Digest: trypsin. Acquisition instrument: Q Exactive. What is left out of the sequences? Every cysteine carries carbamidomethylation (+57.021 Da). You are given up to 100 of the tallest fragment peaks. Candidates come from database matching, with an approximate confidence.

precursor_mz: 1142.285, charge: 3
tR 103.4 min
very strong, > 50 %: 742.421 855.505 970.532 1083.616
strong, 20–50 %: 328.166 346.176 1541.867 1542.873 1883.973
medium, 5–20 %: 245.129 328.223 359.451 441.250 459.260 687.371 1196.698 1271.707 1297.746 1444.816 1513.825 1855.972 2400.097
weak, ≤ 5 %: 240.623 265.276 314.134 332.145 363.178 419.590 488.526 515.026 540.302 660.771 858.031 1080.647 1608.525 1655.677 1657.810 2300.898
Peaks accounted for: 742.421 (y7), 1083.616 (y10), 855.505 (y8), 970.532 (y9), 1542.873 (y14 iso1), 328.166 (internal-PFT-18), 346.176 (internal-PFT), 1883.973 (b18), 1541.867 (y14), 1297.746 (y12), 1196.698 (y11), 245.129 (internal-PF), 459.260 (internal-PFTI), 687.371 (internal-PFTIID), 1855.972 (a18), 1444.816 (y13), 328.223 (b3), 332.145 (internal-TET), 540.302 (b5-18), 314.134 (internal-TET-18)
Ranking:
#1 LITETLTDNLRLEGEGGAPFTIIDLPATNIAR 90%
Monoisotopic mass: 3423.8249 Da | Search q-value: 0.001